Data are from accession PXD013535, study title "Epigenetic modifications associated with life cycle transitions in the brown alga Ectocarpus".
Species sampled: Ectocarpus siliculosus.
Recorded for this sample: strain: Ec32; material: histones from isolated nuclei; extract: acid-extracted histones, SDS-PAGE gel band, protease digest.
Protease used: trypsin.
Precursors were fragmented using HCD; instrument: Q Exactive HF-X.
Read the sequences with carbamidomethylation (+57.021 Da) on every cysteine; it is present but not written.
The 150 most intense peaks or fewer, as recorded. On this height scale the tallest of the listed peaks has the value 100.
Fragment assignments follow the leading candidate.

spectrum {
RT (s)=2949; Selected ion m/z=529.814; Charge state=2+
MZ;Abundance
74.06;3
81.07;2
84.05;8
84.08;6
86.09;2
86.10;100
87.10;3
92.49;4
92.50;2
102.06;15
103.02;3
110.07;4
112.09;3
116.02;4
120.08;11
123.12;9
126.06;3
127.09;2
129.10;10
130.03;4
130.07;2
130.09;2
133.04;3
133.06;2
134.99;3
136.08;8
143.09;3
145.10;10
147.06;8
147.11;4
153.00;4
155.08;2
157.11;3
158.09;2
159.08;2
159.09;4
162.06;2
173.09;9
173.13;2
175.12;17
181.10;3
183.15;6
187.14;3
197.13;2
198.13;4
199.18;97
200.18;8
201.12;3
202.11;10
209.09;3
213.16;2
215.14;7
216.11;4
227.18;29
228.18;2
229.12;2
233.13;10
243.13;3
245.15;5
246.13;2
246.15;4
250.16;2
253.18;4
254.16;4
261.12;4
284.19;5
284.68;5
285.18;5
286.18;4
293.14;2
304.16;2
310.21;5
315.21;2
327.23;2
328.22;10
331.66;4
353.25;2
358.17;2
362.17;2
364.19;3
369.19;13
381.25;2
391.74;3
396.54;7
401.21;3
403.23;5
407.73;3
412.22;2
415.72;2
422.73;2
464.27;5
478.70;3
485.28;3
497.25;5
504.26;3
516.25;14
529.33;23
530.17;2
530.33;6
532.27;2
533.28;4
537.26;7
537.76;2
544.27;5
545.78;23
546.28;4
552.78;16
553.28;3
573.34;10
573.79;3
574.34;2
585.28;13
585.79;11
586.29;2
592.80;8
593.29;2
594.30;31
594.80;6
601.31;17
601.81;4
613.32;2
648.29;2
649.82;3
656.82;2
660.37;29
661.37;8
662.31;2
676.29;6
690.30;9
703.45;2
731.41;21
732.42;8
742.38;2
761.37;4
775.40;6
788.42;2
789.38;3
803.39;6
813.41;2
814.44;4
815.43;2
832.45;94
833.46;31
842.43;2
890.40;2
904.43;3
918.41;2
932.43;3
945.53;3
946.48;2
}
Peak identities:
  74.06 imm T
  84.05 imm E-H2O
  86.10 imm L/I
  87.10 imm L/I+i
  102.06 imm E
  112.09 imm R-NH3
  145.10 int TA-CO
  155.08 int TA-H2O
  157.11 y1-H2O
  158.09 y1-NH3
  159.08 int AS
  173.09 int TA
  175.12 y1
  187.14 int IT-CO
  197.13 int IT-H2O
  199.18 a2
  200.18 a2+i
  201.12 int VE-CO
  213.16 int LV
  215.14 int IT
  227.18 b2
  228.18 b2+i
  229.12 int VE
  304.16 y2
  310.21 b3-H2O
  328.22 b3
  381.25 b4-H2O
  403.23 y3
  407.73 y8-H2O(2+)
  464.27 y9-H2O(2+)
  573.34 y5
  660.37 y6
  661.37 y6+i
  731.41 y7
  814.44 y8-H2O
  815.43 y8-NH3
  832.45 y8
  833.46 y8+i
Candidate: LITASGLVER
Reliability: confident, 99%
Formula: C46H83N13O15
Explained intensity: 51%
Bonds covered: 7 of 9
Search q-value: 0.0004
From protein: 40S ribosomal protein S25 (Esi_0090_0028, D8LTW6)
Species: Ectocarpus siliculosus
Order taken from the database: G6-L7